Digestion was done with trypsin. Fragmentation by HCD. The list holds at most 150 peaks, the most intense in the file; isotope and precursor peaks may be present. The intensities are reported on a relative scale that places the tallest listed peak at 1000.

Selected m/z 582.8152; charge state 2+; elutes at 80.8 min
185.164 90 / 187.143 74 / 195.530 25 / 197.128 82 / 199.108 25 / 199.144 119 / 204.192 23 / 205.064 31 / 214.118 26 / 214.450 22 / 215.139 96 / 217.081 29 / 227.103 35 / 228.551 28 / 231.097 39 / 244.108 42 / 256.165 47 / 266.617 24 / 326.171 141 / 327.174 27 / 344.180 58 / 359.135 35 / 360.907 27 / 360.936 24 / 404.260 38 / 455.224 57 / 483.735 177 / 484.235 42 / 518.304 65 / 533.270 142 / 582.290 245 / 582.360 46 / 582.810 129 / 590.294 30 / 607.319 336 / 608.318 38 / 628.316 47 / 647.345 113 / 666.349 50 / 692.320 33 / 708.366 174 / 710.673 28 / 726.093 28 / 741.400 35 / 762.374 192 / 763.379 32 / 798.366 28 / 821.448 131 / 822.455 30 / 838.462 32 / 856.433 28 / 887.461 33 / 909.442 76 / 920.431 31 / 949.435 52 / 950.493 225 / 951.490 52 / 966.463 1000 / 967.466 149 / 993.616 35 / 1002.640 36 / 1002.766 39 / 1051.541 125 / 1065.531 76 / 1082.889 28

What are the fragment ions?
a2 at 187.14, b2-H2O at 197.13, b2 at 215.14, b3-H2O at 326.17, b3-H2O M+1 at 327.17, b3 at 344.18, y5-NH3 at 590.29, y5 at 607.32, y5 M+1 at 608.32, y6 at 708.37, y7 at 821.45, y7 M+1 at 822.46, y8 at 950.49, y8 M+1 at 951.49, y9 at 1051.54

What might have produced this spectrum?
ITELTPTAYR 0.99